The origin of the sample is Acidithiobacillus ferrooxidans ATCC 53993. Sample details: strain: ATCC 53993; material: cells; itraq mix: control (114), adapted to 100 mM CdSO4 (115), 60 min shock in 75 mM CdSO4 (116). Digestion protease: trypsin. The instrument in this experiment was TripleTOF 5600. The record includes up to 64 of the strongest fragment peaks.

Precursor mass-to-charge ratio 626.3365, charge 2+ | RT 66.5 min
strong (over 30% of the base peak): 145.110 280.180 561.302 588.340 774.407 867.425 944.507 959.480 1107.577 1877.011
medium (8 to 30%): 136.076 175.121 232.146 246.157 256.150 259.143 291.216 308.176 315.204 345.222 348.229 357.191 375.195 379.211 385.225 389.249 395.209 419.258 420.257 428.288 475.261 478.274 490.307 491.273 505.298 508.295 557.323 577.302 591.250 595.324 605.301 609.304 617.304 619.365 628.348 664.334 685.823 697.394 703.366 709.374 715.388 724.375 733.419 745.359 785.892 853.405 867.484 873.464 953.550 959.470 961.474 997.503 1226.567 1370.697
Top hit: [iTRAQ4plex]-YAVADLTQAR
Reliability: confident, 99%
Runners-up: none found
Modified residues: an iTRAQ 4-plex tag on the N-terminus
Chemical formula: C52[13C]3H90N15[15N]O17
Calculated mass: 1250.6741 Da
Precursor mass error: -12.5 ppm
Share of listed intensity explained: 30%
Cleavages seen: 8 of 9
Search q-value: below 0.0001
From protein: 23S rRNA (uracil(1939)-C(5))-methyltransferase RlmD (rlmD, B5EPA4)
Taxon: Acidithiobacillus ferrooxidans
Measured neutral mass: 1250.658 Da
Residues the ladder does not order: T7-Q8
Identified fragments:
136.076	Imm-Y
145.110	whole tag
175.121	y1
246.157	y2
280.180	a1
308.176	b1
357.191	y3-NH3
379.211	b2
475.261	y4
478.274	b3
588.340	y5
664.334	b5
703.366	y6
774.407	y7
873.464	y8
944.507	y9